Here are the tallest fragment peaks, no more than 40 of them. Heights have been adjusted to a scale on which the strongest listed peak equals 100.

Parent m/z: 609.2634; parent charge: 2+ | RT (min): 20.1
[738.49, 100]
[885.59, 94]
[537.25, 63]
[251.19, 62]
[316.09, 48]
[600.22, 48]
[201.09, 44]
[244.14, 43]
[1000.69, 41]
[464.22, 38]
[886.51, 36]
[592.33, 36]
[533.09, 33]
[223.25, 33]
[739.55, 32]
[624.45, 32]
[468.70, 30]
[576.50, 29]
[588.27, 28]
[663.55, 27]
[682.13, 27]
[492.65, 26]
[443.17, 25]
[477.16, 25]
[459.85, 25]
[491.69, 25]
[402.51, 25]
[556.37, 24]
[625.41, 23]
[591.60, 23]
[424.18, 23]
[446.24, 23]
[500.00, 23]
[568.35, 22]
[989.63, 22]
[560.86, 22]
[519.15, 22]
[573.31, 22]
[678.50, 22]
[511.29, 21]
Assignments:
mz,ion
537.25,y5+
251.19,b2+ +HI
624.45,b6+
738.49,b8+ +GG
885.59,b9+ +M(ox)
1000.69,b10+ +D
223.25,a2+
663.55,b7-H2O+ or y7-H2O+
600.22,prec-H2O++
739.55,b8+ iso1
886.51,b9+ iso1
Peptide call: HIGTQSGGM(ox)DQA
Chance of being right: 95%
Competing matches: -
Matched intensity: 42%; Bonds covered: 6 of 11; Termini: one end was not made by the enzyme

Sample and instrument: Derived from Arabidopsis thaliana. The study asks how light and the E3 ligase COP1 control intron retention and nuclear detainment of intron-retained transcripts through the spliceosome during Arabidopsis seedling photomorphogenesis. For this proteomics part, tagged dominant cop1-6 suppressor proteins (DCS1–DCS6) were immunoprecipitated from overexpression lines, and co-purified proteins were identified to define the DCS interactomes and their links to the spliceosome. Experimental condition: genotype: DCS4 overexpression (Flag tag); treatment: immunoprecipitation bait DCS4 (Flag tag). Protease used: trypsin. Tandem mass spectra were obtained on Orbitrap Fusion by means of HCD fragmentation. Fragments were measured at unit resolution, so match them within 0.5 m/z.